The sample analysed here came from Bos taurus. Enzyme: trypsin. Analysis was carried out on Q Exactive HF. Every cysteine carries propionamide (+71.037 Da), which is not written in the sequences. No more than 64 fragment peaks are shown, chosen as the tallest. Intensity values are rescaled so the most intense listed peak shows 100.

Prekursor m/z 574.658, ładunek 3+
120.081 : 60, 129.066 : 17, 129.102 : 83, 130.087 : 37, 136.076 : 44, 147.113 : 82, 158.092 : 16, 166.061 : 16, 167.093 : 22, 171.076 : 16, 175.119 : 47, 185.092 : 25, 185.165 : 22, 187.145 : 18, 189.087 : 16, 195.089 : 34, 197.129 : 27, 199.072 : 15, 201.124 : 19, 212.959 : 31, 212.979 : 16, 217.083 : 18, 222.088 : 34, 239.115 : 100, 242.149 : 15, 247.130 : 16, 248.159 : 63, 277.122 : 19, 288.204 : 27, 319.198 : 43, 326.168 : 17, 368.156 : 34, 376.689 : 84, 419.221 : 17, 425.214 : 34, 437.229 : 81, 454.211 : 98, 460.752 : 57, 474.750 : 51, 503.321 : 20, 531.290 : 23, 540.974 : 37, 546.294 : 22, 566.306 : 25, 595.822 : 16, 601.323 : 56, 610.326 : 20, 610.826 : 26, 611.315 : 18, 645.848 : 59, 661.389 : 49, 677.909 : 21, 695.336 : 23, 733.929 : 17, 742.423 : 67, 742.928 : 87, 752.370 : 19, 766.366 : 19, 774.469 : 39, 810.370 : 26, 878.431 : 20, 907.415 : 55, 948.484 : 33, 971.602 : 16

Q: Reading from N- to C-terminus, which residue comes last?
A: Lysine, written K.

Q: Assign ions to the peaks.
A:
239.115  b2
742.928  y14 2+ iso1
376.689  b6 2+
129.102  y1-H2O
147.113  y1
742.423  y14 2+
248.159  y2
645.848  b12 2+
601.323  b11-H2O 2+
474.750  b8 2+
661.389  y7
319.198  y3
774.469  y8
540.974  y15 3+
130.087  y1-NH3
368.156  b3
425.214  b7 2+
948.484  b8
197.129  internal PV
610.826  b11 2+ iso1
531.290  b9 2+
677.909  y13 2+
610.326  b11 2+
503.321  y5
201.124  internal LS
752.370  b6

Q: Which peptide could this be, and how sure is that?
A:
1. THELRDPVLSAAIATK (99%)